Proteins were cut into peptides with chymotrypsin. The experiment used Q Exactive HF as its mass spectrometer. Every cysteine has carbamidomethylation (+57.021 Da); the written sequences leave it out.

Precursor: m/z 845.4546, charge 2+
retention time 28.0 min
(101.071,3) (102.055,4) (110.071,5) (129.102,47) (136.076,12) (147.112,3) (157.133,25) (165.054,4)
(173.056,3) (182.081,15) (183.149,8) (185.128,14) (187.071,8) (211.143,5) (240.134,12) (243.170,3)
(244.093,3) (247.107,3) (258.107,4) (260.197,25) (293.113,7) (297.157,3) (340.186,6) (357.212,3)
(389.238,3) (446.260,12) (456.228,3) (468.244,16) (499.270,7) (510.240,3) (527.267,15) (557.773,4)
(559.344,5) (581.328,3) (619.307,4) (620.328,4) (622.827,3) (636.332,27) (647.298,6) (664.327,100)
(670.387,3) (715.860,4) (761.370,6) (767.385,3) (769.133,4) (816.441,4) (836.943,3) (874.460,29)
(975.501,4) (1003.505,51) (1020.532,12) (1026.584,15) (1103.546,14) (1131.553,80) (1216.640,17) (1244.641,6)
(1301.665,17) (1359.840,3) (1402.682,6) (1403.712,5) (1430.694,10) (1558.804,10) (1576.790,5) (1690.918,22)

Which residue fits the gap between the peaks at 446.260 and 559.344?
The gap equals 113.084 and corresponds to leucine or isoleucine (L/I), which has a residue mass of 113.084.

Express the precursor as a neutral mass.
1688.895 Da, which is the difference m/z − 1.00728 multiplied by 2.

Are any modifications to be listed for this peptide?
No, none to report.

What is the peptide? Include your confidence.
{"RNNAAHPIEQIGEKL": "99%"}

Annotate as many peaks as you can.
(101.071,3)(imm Q) (102.055,4)(imm E) (110.071,5)(imm H) (129.102,47)(none) (136.076,12)(none) (147.112,3)(none) (157.133,25)(none) (165.054,4)(none)
(173.056,3)(none) (182.081,15)(none) (183.149,8)(int(PI-CO)) (185.128,14)(none) (187.071,8)(int(GE)) (211.143,5)(int(PI)) (240.134,12)(none) (243.170,3)(y2-NH3)
(244.093,3)(none) (247.107,3)(none) (258.107,4)(int(EQ)) (260.197,25)(y2) (293.113,7)(none) (297.157,3)(none) (340.186,6)(int(PIE)) (357.212,3)(none)
(389.238,3)(y3) (446.260,12)(y4) (456.228,3)(b4) (468.244,16)(int(PIEQ)) (499.270,7)(a5) (510.240,3)(b5-NH3) (527.267,15)(b5) (557.773,4)(b10-NH3^2)
(559.344,5)(y5) (581.328,3)(int(PIEQI)) (619.307,4)(none) (620.328,4)(none) (622.827,3)(b11^2) (636.332,27)(a6) (647.298,6)(b6-NH3) (664.327,100)(b6)
(670.387,3)(none) (715.860,4)(b13^2) (761.370,6)(b7) (767.385,3)(none) (769.133,4)(none) (816.441,4)(y7) (836.943,3)(parent-NH3^2) (874.460,29)(b8)
(975.501,4)(none) (1003.505,51)(b9) (1020.532,12)(none) (1026.584,15)(y9) (1103.546,14)(none) (1131.553,80)(b10) (1216.640,17)(none) (1244.641,6)(b11)
(1301.665,17)(b12) (1359.840,3)(none) (1402.682,6)(none) (1403.712,5)(none) (1430.694,10)(b13) (1558.804,10)(b14) (1576.790,5)(none) (1690.918,22)(none)

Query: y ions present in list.
y2, y3, y4, y5, y7 and y9.